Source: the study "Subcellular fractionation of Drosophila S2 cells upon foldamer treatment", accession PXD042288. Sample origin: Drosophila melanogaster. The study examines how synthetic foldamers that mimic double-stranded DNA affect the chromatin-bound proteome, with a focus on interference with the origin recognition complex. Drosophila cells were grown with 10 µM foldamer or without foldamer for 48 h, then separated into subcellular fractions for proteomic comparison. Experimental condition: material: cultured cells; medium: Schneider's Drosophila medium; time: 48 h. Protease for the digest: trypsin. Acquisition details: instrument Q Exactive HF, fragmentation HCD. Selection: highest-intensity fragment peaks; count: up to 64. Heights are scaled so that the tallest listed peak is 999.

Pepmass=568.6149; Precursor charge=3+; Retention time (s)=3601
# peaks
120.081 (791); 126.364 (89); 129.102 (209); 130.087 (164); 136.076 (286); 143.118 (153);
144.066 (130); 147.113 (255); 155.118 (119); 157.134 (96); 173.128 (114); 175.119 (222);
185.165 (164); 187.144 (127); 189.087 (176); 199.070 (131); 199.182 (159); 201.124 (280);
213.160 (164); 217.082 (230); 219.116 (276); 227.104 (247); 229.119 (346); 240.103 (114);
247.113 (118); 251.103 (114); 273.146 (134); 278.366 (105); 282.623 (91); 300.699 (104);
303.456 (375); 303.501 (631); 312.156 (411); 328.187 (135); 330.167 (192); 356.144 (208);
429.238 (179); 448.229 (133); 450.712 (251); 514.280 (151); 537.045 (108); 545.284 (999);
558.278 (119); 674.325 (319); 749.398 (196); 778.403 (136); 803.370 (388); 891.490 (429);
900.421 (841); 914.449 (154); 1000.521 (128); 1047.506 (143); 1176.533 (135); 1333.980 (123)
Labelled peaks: 175.119 [y(1) +R], 448.229 [y(3) +SW], 545.284 [y(4) +P], 273.146 [y(4)(2+)], 674.325 [y(5) +E], 803.370 [y(6) +E], 900.421 [y(7) +P], 450.712 [y(7)(2+)], 1176.533 [y(9) +EF], 217.082 [b(2) +DT], 330.167 [b(3) +L], 429.238 [b(4) +V], 199.070 [b(2)-18], 312.156 [b(3)-18], 189.087 [a(2)], 185.165 [LV-28 internal], 201.124 [VE-28 internal], 213.160 [LV internal], 227.104 [PE internal], 229.119 [VE internal], 328.187 [VVE internal], 356.144 [PEE internal], 120.081 [imm(F)]
Assignment: DTLVVEFPEEPSWR (near certain)
Modified residues: none
Monoisotopic mass: 1702.8203 Da
Precursor mass error: +1.5 ppm
Matched intensity: 56%
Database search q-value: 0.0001
Stretches of unproven order: D1-T2, E6-F7, S12-W13